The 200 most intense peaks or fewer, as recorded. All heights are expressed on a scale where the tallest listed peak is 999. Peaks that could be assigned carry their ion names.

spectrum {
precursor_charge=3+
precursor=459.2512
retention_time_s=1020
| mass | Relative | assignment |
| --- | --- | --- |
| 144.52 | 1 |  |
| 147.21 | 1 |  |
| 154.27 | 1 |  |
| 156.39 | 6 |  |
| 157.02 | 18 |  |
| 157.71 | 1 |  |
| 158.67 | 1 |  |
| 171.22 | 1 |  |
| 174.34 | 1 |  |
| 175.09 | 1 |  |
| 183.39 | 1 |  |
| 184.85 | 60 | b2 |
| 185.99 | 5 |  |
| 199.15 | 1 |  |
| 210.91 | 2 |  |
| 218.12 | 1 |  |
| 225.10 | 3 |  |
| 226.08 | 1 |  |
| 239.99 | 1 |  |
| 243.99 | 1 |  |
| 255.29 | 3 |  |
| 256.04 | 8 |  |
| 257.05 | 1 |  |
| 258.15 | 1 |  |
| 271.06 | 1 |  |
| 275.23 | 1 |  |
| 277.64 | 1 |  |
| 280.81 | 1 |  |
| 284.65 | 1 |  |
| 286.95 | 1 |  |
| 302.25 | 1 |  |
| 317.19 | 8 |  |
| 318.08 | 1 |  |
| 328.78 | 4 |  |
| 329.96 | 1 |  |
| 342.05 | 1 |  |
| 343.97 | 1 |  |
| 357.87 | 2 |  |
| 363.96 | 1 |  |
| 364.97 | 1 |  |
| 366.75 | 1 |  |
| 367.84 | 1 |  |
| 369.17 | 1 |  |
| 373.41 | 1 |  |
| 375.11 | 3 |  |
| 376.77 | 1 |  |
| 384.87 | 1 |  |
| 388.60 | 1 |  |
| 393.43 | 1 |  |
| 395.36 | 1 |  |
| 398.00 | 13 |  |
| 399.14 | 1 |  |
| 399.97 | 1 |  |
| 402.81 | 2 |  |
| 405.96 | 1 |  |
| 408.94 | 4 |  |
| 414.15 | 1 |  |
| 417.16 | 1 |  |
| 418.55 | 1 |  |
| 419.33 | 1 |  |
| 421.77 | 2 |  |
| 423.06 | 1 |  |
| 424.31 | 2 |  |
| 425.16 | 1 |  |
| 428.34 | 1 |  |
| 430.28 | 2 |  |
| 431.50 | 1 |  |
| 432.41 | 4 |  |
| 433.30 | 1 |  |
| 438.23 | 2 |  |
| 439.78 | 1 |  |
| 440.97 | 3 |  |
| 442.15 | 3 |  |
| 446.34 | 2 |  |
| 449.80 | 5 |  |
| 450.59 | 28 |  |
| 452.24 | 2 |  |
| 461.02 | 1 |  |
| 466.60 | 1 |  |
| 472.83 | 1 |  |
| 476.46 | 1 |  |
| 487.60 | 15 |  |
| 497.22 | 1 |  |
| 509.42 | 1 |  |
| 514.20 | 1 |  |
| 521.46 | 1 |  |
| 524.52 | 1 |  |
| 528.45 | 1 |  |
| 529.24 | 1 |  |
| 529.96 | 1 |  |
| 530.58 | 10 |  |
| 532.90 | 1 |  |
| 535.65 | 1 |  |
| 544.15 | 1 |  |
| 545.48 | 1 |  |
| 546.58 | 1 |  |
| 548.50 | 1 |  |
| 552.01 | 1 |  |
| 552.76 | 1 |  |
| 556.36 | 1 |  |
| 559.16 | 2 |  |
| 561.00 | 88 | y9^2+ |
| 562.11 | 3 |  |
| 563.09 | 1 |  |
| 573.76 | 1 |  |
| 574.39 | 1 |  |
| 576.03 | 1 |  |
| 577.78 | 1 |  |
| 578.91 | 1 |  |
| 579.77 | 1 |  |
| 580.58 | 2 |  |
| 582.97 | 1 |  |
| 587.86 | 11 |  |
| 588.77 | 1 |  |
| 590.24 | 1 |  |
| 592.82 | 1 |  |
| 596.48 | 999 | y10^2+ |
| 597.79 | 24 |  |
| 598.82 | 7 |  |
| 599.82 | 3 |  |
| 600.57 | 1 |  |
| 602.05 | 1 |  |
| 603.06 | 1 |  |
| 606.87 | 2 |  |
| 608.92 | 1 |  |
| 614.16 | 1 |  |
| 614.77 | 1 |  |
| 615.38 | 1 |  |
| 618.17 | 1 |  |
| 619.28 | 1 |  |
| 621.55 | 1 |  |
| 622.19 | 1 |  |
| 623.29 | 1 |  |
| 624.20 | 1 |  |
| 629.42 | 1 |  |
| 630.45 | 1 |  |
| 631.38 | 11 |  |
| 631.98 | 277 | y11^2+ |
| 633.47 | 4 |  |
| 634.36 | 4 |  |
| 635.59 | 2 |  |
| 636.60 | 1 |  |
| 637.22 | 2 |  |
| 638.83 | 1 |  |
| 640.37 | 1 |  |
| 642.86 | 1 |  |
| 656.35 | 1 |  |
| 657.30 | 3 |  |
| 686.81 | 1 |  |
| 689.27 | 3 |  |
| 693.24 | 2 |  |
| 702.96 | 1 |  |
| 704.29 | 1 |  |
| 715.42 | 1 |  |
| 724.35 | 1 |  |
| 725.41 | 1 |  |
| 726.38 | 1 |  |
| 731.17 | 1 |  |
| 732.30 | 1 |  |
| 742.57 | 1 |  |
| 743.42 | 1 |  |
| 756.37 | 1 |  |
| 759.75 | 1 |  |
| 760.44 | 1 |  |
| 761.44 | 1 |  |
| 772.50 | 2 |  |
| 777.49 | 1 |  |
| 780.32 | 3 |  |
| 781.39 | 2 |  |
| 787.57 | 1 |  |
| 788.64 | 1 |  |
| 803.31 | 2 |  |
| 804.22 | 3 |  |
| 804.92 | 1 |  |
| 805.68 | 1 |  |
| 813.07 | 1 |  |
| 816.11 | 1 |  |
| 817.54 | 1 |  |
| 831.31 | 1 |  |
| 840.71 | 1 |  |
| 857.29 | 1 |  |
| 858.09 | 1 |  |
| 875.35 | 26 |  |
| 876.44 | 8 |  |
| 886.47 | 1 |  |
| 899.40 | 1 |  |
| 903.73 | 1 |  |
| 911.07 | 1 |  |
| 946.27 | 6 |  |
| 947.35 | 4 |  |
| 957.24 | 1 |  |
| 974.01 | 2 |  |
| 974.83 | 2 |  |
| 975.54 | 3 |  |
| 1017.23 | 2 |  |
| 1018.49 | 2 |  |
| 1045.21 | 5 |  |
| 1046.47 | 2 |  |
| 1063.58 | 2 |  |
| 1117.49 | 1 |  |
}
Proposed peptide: LAAFRQEQDVAK
Assignment confidence: good, 90%
Chemical formula: C60H98N18O19
Calculated monoisotopic mass: 1374.7256 Da
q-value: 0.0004
Source protein: Flotillin (C8U37_10422, A0A2T5INH4)
Taxon: Trichococcus patagoniensis
Residues whose order the peaks leave open: F4-K12

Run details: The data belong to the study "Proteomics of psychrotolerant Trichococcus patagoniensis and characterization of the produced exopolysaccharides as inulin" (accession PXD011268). Source species: Trichococcus patagoniensis. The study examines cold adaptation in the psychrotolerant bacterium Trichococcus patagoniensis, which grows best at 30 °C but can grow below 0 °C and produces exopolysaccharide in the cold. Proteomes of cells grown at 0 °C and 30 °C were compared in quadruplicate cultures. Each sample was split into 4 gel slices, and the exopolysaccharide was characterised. The sample: strain: DSM 18806T; material: cells; treatment: growth at 0 °C; extract: French press lysate, in-gel tryptic digest; fraction: gel slice b. Digestion enzyme: trypsin. Peptides were fragmented with CID and the spectra were recorded on LTQ Orbitrap. Fragment masses are of low resolution, good to about 0.5 m/z.